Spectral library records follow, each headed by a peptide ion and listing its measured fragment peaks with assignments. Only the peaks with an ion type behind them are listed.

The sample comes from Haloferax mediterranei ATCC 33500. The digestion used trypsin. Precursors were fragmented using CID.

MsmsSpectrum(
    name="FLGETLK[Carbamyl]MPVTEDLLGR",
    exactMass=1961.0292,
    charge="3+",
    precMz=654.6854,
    mz_array=np.array([70.064, 72.080, 86.096, 104.054, 112.087, 120.080, 169.134, 197.127, 201.123, 232.138, 233.163, 261.159, 300.157, 318.183, 345.226, 416.729, 447.222, 458.306, 491.272, 500.275, 542.242, 565.804, 573.334, 580.304, 661.352, 702.380, 803.423, 815.433, 832.454, 946.468, 963.500, 999.546, 1130.581]),
    intensity_array=np.array([0.95, 0.13, 0.51, 0.62, 0.11, 1.00, 0.80, 0.12, 0.10, 0.39, 0.93, 0.32, 0.08, 0.27, 0.25, 0.17, 0.10, 0.17, 0.08, 0.85, 0.08, 0.14, 0.21, 0.09, 0.08, 0.28, 0.93, 0.13, 0.14, 0.08, 0.15, 0.56, 0.14]),
    ion=["Imm-P", "Imm-V", "Imm-L/I", "Imm-M", "Imm-R-NH3", "Imm-F", "int PV-CO", "int PV", "int VT", "y2", "a2", "b2", "int LGE", "b3", "y3", "b7++", "b4", "y4", "y9-H2O++", "y9++", "int PVTED", "y10++", "y5", "b10++", "b6", "y6", "y7", "b7-NH3", "b7", "b8-NH3", "b8", "y9", "y10"]
)
ID confidence: probable

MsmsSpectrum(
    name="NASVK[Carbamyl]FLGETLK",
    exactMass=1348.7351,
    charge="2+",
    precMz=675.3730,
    mz_array=np.array([72.080, 84.080, 86.095, 102.054, 129.103, 158.093, 186.086, 255.108, 260.197, 273.120, 354.175, 372.183, 486.251, 489.784, 547.307, 582.842, 660.385, 666.862, 672.337, 690.346, 785.420, 807.459, 978.560, 1077.640, 1147.638]),
    intensity_array=np.array([0.29, 0.12, 0.37, 0.53, 0.23, 0.61, 1.00, 0.56, 0.15, 0.21, 0.37, 0.12, 0.16, 0.20, 0.53, 0.24, 0.38, 0.21, 0.11, 0.13, 0.15, 0.57, 0.20, 0.16, 0.26]),
    ion=["Imm-V", "Imm-K-NH3", "Imm-L/I", "Imm-E", "y1-H2O", "a2", "b2", "b3-H2O", "y2", "b3", "b4-H2O", "b4", "b9-H2O++", "y8++", "y5", "y10++", "y6", "precursor-NH3++", "b6-H2O", "b6", "b7-H2O", "y7", "y8", "y9", "y10-NH3"]
)
ID confidence: probable

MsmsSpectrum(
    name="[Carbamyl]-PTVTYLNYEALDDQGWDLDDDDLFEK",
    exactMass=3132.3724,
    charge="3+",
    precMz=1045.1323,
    mz_array=np.array([130.085, 141.065, 147.113, 224.099, 242.111, 244.107, 276.152, 323.171, 341.182, 423.226, 424.216, 442.223, 478.192, 487.190, 536.305, 587.280, 705.813, 718.367, 995.488, 996.412, 1109.501, 1208.512, 1224.526]),
    intensity_array=np.array([0.25, 0.37, 0.20, 0.17, 0.63, 0.28, 0.76, 0.41, 0.42, 0.40, 1.00, 0.25, 0.20, 0.24, 0.37, 0.38, 0.17, 0.48, 0.31, 0.62, 0.33, 0.25, 0.17]),
    ion=["y1-NH3", "b1", "y1", "b2-H2O", "b2", "int GW", "y2", "b3-H2O", "b3", "y3", "b4-H2O", "b4", "int NYEA", "int DQGW", "y4", "b5-H2O", "y11++", "b6", "b8", "y8", "y9", "y20++", "y10"]
)
ID confidence: probable